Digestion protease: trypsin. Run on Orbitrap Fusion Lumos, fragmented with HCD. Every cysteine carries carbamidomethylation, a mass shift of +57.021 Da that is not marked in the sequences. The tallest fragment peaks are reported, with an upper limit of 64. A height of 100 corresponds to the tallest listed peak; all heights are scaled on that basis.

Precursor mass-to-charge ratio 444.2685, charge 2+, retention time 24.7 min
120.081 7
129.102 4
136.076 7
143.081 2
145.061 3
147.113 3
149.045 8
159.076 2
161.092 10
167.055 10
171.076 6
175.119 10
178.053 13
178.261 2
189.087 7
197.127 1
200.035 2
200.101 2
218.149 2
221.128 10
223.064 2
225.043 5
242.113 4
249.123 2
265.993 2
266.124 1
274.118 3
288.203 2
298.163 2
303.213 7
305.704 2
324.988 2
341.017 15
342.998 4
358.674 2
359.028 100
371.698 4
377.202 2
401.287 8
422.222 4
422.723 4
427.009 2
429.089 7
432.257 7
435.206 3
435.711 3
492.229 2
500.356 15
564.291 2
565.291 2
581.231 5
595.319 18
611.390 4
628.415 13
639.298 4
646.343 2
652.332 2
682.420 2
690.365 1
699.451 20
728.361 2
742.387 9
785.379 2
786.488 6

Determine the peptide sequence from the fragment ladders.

With m/z 444.2685 and charge 2+, the precursor has a neutral mass of 886.522 Da.

Starting from water plus a proton (19.018), the y series reads from the C-terminus:
y1 175.119: +156.101 = R
y2 288.203: +113.084 = L/I
y3 401.287: +113.084 = L/I
y4 500.356: +99.069 = V
y5 628.415: +128.059 = Q
y6 699.451: +71.036 = A
y7 786.488: +87.037 = S
From: last y ion; to: whole peptide (MH+); difference: 101.04 = T

Peptide: TSAQVLIR | calculated mass: 886.524 Da. Telling L from I takes more than these masses.

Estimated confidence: very high, 99%
Peak annotations:
a2+ 161.092
b2-H2O+ 171.076
y1+ 175.119
b2+ 189.087
b3-H2O+ 242.113
y2+ 288.203
y3+ 401.287
y4+ 500.356
y5-NH3+ 611.390
y5+ 628.415
y6-NH3+ 682.420
y6+ 699.451
y7+ 786.488